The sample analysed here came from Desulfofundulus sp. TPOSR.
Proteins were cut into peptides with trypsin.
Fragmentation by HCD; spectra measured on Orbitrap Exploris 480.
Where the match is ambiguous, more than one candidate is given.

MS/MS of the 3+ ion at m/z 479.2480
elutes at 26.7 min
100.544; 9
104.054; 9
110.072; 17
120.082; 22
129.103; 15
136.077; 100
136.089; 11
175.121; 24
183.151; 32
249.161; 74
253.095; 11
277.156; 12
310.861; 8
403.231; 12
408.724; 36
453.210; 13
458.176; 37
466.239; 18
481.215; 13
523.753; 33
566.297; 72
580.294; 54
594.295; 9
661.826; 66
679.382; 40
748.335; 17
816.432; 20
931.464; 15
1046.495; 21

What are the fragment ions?
175.121 -> y1, 403.231 -> y3, 566.297 -> y4, 679.382 -> y5, 816.432 -> y6, 408.724 -> y6^2+, 931.464 -> y7, 466.239 -> y7^2+, 1046.495 -> y8, 523.753 -> y8^2+, 580.294 -> y9^2+, 661.826 -> y10^2+, 277.156 -> b2, 249.161 -> a2, 253.095 -> internal DH, 110.072 -> immonium H, 136.077 -> immonium Y

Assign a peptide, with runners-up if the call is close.
IYLDDHLYVER
Match confidence: confident